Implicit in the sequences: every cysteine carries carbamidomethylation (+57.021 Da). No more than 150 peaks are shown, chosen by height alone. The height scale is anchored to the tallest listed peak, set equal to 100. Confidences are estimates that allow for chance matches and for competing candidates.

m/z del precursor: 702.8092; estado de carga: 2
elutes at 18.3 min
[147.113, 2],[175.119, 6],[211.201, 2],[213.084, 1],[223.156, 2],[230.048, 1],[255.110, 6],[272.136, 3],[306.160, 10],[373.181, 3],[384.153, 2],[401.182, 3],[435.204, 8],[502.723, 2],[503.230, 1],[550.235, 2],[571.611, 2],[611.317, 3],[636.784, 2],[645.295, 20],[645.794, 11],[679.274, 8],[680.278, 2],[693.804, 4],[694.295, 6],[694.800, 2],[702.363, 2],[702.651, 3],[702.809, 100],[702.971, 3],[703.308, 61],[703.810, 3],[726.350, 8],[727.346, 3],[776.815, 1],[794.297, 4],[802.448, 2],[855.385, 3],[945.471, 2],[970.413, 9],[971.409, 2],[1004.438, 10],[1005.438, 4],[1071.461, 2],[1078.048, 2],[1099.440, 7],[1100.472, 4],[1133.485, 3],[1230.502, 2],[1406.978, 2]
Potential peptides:
1) DREPIDEDEMR, probability 0.99
Modified residues: none; Chemical formula: C55H89N17O24S; Calculated monoisotopic mass: 1403.5987 Da; Precursor error: +3.7 ppm; Bond coverage: 9 of 10; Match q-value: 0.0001; Neutral mass: 1403.604 Da
Fragment matches: y1 175.12, y2 306.16, y3 435.20, y4 550.24, y5 679.27, y6 794.30, y8 1004.44, y8(2+) 502.72, y9 1133.49, y10(2+) 645.30, b2 272.14, b3 401.18, b5 611.32, b6 726.35, b7 855.39, b8 970.41, b10 1230.50, y10-NH3(2+) 636.78, b2-NH3 255.11, b3-NH3 384.15, a3 373.18, precursor-H2O(2+) 693.80, precursor-NH3(2+) 694.30, precursor(2+) 702.81, y10(2+) M+1 645.79, y5 M+1 680.28, precursor-NH3(2+) M+1 694.80, precursor(2+) M+1 703.31, precursor(2+) M+2 703.81, b8 M+1 971.41, y8 M+1 1005.44

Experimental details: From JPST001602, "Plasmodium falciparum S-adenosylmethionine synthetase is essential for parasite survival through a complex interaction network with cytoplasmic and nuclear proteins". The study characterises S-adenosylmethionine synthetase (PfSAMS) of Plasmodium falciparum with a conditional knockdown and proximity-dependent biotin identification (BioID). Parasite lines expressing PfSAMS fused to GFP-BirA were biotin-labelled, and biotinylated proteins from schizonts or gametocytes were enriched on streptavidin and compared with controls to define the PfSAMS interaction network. The digestion used trypsin. Peptides were fragmented with HCD.